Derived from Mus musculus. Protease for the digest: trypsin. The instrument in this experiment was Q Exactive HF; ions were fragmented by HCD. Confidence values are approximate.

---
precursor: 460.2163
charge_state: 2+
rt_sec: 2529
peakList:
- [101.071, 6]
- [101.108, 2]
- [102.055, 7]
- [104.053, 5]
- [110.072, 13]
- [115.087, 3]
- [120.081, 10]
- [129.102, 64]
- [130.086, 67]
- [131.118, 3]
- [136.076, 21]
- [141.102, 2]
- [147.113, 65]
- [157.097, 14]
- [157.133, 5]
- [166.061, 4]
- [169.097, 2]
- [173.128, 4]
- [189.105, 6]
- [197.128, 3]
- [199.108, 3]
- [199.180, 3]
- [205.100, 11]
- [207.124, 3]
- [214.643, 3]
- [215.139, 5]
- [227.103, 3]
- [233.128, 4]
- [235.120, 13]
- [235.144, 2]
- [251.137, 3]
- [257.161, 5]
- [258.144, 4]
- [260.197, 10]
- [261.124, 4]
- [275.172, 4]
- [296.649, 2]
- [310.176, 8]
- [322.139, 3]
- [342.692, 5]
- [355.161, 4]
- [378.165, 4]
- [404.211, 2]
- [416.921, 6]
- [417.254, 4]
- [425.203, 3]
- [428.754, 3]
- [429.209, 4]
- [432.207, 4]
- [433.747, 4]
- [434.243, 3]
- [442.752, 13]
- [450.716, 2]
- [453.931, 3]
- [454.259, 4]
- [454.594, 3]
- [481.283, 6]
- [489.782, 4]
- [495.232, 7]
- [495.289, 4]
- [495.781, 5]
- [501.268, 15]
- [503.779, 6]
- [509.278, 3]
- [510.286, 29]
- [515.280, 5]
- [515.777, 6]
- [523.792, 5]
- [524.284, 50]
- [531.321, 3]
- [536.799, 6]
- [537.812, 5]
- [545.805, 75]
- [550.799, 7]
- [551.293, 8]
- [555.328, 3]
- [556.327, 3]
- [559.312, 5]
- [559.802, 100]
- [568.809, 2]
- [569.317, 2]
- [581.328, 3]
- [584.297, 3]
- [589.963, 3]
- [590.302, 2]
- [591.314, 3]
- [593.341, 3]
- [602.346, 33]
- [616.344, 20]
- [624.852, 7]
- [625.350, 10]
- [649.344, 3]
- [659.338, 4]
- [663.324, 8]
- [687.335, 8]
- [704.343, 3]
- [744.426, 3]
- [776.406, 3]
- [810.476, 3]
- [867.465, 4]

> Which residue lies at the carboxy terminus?
Lysine, i.e. K.

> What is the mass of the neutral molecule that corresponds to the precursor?
A neutral mass of 918.418 Da follows from (m/z − 1.00728) × 2.

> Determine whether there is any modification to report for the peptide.
No, none to report.

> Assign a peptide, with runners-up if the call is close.
#1 TMYVDYK | strong, 90%

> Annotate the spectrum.
101.108	immonium K
104.053	immonium M
129.102	y1-H2O
130.086	y1-NH3
136.076	immonium Y
147.113	y1
205.100	a2
310.176	y2
378.165	internal YVD
425.203	y3
495.232	b4
687.335	y5

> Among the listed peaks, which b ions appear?
b4.